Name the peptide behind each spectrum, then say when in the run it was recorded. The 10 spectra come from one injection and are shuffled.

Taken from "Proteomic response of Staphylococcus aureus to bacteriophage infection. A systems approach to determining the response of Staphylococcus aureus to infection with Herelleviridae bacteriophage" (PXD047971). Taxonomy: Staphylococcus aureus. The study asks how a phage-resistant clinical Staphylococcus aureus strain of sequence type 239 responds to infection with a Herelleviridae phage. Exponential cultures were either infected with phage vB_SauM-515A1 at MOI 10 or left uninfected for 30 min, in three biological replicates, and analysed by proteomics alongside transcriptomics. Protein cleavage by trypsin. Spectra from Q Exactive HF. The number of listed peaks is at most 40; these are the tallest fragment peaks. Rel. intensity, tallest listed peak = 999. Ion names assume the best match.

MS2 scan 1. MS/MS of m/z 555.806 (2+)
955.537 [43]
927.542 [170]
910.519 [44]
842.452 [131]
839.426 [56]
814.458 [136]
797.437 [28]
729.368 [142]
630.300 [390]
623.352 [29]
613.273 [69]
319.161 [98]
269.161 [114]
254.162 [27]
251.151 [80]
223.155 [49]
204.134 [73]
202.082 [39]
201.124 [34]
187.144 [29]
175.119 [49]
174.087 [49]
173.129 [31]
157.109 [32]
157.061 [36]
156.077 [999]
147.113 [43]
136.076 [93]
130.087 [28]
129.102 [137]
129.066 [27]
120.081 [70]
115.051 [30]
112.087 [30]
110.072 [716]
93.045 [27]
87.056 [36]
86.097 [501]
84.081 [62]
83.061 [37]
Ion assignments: 156.077 [y1 +H], 269.161 [y2 +L], 254.162 [b2 +RP], 630.300 [b5 +FND], 729.368 [b6 +V], 842.452 [b7 +L], 955.537 [b8 +L], 251.151 [y2-18], 613.273 [b5-17], 814.458 [a7], 927.542 [a8], 86.097 [L/I immonium], 87.056 [N immonium], 110.072 [H immonium], 112.087 [R-17 immonium], 120.081 [F immonium]
Best hit: RPFNDVLLH [0.99]
RT (min): 63.5

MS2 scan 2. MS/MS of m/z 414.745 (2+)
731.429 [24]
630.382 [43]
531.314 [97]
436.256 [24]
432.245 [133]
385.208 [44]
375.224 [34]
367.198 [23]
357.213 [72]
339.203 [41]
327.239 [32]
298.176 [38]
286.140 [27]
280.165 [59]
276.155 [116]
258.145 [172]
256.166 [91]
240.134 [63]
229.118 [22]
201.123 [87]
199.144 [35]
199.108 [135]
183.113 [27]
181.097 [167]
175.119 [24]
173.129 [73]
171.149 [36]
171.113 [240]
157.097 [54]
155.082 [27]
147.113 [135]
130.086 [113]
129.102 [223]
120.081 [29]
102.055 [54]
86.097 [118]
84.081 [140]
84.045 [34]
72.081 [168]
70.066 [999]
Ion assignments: 147.113 [y1 +K], 276.155 [y2 +E], 375.224 [y3 +V], 432.245 [y4 +G], 531.314 [y5 +V], 630.382 [y6 +V], 731.429 [y7 +T], 199.108 [b2 +PT], 298.176 [b3 +V], 129.102 [y1-18], 130.086 [y1-17], 258.145 [y2-18], 357.213 [y3-18], 181.097 [b2-18], 280.165 [b3-18], 436.256 [b5-18], 171.113 [a2], 157.097 [internal VG], 171.149 [internal VV-28], 173.129 [internal TV-28], 183.113 [internal TV-18], 199.144 [internal VV], 201.123 [internal TV], 229.118 [internal VE], 256.166 [internal VVG], 286.140 [internal GVE], 385.208 [internal VGVE], 70.066 [P immonium], 72.081 [V immonium], 84.045 [E-18 immonium], 84.081 [K-17 immonium], 102.055 [E immonium]
Best hit: PTVVGVEK [0.99]
RT (min): 62.9

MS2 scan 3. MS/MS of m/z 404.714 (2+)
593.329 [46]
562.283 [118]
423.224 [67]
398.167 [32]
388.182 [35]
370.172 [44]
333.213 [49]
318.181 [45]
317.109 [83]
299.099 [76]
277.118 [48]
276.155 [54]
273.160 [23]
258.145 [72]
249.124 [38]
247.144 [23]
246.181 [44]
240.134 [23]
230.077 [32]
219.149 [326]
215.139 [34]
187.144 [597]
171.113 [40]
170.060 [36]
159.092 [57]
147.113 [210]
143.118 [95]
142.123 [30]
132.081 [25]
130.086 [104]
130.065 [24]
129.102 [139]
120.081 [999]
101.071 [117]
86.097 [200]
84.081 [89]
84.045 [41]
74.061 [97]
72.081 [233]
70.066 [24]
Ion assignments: 147.113 [y1 +K], 246.181 [y2 +V], 333.213 [y3 +S], 562.283 [y6 +GGD], 247.144 [b2 +FV], 129.102 [y1-18], 130.086 [y1-17], 219.149 [a2], 230.077 [internal GGD], 317.109 [internal GGDS], 72.081 [V immonium], 84.081 [K-17 immonium], 120.081 [F immonium]
Best hit: FVGGDSVK [0.90]; else FVQESAK [0.05]
The fragments do not clearly separate these candidates.
RT (min): 66.6

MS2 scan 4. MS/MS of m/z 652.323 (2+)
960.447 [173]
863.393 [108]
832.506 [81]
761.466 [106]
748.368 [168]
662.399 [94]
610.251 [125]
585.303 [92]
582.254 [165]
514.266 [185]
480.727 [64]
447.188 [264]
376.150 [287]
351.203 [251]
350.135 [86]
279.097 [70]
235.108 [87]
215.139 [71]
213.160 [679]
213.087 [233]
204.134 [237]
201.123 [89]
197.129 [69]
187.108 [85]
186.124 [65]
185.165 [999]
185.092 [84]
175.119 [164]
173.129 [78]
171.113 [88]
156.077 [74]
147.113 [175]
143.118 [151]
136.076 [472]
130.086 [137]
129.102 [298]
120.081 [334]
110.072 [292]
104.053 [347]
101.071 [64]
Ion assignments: 147.113 [y1 +K], 204.134 [y2 +G], 351.203 [y3 +F], 514.266 [y4 +Y], 585.303 [y5 +A], 748.368 [y6 +Y], 863.393 [y7 +D], 960.447 [y8 +P], 480.727 [y8^2+], 213.160 [b2 +IV], 129.102 [y1-18], 130.086 [y1-17], 186.124 [y2-18], 187.108 [y2-17], 185.165 [a2], 185.092 [internal PD-28], 213.087 [internal PD], 235.108 [internal YA], 279.097 [internal DY], 350.135 [internal DYA], 376.150 [internal PDY], 447.188 [internal PDYA], 610.251 [internal PDYAY], 104.053 [M immonium], 120.081 [F immonium], 136.076 [Y immonium]
Best hit: IVMPDYAYFGK [0.99]
RT (min): 84.9

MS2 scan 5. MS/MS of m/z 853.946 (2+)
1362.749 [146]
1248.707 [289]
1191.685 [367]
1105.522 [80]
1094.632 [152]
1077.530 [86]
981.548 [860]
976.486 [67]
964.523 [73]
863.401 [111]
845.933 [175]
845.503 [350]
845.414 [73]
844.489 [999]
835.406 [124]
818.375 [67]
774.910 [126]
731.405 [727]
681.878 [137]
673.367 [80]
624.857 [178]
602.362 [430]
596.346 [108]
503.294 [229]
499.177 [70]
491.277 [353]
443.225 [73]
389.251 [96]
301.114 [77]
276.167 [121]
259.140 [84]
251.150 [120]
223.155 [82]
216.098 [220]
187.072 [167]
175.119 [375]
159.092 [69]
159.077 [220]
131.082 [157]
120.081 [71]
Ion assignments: 175.119 [y1 +R], 276.167 [y2 +T], 389.251 [y3 +L], 503.294 [y4 +N], 602.362 [y5 +V], 731.405 [y6 +E], 844.489 [y7 +L], 981.548 [y8 +H], 491.277 [y8^2+], 1094.632 [y9 +L], 1191.685 [y10 +P], 596.346 [y10^2+], 1248.707 [y11 +G], 624.857 [y11^2+], 1362.749 [y12 +N], 681.878 [y12^2+], 774.910 [y14^2+ +GE], 159.077 [b2 +SA], 216.098 [b3 +G], 863.401 [b9], 976.486 [b10 +L], 1105.522 [b11 +E], 259.140 [y2-17], 964.523 [y8-17], 673.367 [y12-17^2+], 499.177 [b6-17], 131.082 [a2], 835.406 [a9], 1077.530 [a11], 187.072 [internal GE], 223.155 [internal LH-28], 251.150 [internal LH], 301.114 [internal GEN]
Best hit: SAGENGPLHLEVNLTR [0.99]
RT (min): 77.6

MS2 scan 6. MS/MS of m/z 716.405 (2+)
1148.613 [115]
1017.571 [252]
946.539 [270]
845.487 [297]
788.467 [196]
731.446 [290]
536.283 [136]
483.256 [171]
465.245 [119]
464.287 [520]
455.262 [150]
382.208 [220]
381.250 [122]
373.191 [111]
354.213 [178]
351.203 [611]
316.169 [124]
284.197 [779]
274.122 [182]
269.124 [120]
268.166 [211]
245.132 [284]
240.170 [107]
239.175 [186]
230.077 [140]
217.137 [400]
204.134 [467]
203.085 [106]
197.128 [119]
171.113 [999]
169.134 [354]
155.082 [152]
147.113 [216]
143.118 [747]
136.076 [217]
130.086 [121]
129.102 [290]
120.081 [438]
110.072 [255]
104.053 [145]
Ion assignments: 147.113 [y1 +K], 204.134 [y2 +G], 351.203 [y3 +F], 464.287 [y4 +I], 731.446 [y7 +PGI], 788.467 [y8 +G], 845.487 [y9 +G], 946.539 [y10 +T], 1017.571 [y11 +A], 1148.613 [y12 +M], 171.113 [b2 +AV], 284.197 [b3 +I], 129.102 [y1-18], 130.086 [y1-17], 143.118 [a2], 155.082 [internal GP], 203.085 [internal MA], 217.137 [internal IM-28], 245.132 [internal IM], 268.166 [internal PGI], 269.124 [internal GGPG], 316.169 [internal IMA], 381.250 [internal PGII], 104.053 [M immonium], 120.081 [F immonium]
Best hit: AVIMATGGPGIIFGK [0.99]
RT (min): 91.6

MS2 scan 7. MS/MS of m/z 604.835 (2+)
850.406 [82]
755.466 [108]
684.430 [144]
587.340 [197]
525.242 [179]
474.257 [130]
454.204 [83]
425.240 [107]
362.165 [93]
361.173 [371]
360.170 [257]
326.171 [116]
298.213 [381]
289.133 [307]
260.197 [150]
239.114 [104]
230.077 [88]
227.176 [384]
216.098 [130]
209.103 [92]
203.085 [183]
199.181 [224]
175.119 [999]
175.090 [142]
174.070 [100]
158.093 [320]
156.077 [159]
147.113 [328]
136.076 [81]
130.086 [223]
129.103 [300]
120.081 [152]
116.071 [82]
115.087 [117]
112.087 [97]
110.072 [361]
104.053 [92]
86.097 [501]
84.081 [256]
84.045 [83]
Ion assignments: 147.113 [y1 +K], 260.197 [y2 +L], 684.430 [y6], 755.466 [y7 +A], 216.098 [b2 +TN], 454.204 [b4 +TH], 525.242 [b5 +A], 850.406 [b8 +PVE], 129.103 [y1-18], 130.086 [y1-17], 326.171 [internal PVE], 425.240 [internal PVEV], 84.045 [E-18 immonium], 84.081 [K-17 immonium], 86.097 [L/I immonium], 110.072 [H immonium]
Best hit: TNTHAPVEVLK [0.99]
RT (min): 46.9

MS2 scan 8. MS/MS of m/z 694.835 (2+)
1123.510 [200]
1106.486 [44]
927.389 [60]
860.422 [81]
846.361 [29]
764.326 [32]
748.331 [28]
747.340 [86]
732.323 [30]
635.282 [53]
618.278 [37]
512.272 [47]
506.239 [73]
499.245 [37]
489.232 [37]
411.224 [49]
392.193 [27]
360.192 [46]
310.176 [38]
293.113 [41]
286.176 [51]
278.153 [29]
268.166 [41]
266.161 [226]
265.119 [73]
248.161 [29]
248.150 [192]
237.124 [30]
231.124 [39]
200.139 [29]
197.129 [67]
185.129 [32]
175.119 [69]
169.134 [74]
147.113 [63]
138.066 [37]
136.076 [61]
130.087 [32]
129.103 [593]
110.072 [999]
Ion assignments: 147.113 [y1 +K], 278.153 [y2 +M], 392.193 [y3 +N], 506.239 [y4 +N], 635.282 [y5 +E], 764.326 [y6 +E], 927.389 [y7 +Y], 1123.510 [y9 +PV], 266.161 [b2 +HK], 499.245 [b8^2+], 129.103 [y1-18], 130.087 [y1-17], 1106.486 [y9-17], 248.150 [b2-18], 169.134 [internal PV-28], 197.129 [internal PV], 265.119 [internal YE-28], 293.113 [internal YE], 360.192 [internal PVY], 489.232 [internal PVYE], 618.278 [internal PVYEE], 732.323 [internal PVYEEN], 110.072 [H immonium], 136.076 [Y immonium]
Best hit: HKPVYEENNMK [0.99]
RT (min): 34.7

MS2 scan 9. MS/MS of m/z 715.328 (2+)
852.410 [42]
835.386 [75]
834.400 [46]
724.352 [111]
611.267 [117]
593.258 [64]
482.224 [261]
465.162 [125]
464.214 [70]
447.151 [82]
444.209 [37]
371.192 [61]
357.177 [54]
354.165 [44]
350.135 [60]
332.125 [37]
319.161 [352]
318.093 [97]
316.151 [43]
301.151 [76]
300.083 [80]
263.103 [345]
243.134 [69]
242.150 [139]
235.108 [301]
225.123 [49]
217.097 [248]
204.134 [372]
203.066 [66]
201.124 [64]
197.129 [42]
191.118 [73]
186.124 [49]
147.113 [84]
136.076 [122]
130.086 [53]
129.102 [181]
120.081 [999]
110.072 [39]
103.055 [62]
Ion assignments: 147.113 [y1 +K], 204.134 [y2 +G], 319.161 [y3 +N(+0.98)], 482.224 [y4 +Y], 611.267 [y5 +E], 724.352 [y6 +L], 852.410 [y7 +Q], 263.103 [b2 +FD], 350.135 [b3 +S], 465.162 [b4 +D], 129.102 [y1-18], 130.086 [y1-17], 186.124 [y2-18], 301.151 [y3-18], 464.214 [y4-18], 593.258 [y5-18], 354.165 [y6-17^2+], 834.400 [y7-18], 835.386 [y7-17], 332.125 [b3-18], 447.151 [b4-18], 235.108 [a2], 203.066 [internal DS], 225.123 [internal LE-18], 242.150 [internal IQ], 243.134 [internal LE], 300.083 [internal DSD-18], 316.151 [internal SDI], 318.093 [internal DSD], 357.177 [internal DIQ], 371.192 [internal QLE], 444.209 [internal SDIQ], 120.081 [F immonium], 136.076 [Y immonium]
Best hit: FDSDIQLEYN(+0.98)GK [0.99]
RT (min): 71.2

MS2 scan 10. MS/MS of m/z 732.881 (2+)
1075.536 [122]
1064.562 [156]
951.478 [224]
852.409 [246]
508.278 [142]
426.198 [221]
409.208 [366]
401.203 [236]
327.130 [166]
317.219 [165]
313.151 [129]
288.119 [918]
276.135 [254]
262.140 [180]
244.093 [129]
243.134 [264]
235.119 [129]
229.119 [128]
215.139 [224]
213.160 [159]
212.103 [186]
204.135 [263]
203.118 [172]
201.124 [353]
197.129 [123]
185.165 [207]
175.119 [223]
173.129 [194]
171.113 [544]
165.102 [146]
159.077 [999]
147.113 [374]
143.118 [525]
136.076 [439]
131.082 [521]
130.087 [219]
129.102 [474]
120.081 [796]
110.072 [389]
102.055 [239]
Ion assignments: 147.113 [y1 +K], 262.140 [y2 +D], 409.208 [y3 +F], 508.278 [y4 +V], 852.409 [y7 +DQT], 951.478 [y8 +V], 1064.562 [y9 +L], 159.077 [b2 +SA], 288.119 [b3 +E], 401.203 [b4 +L], 129.102 [y1-18], 130.087 [y1-17], 131.082 [a2], 173.129 [internal TV-28], 185.165 [internal LV-28], 201.124 [internal TV], 213.160 [internal LV], 215.139 [internal EL-28], 243.134 [internal EL], 244.093 [internal DQ], 102.055 [E immonium], 120.081 [F immonium]
Best hit: SAELLVDQTVFDK [0.99]
RT (min): 83.7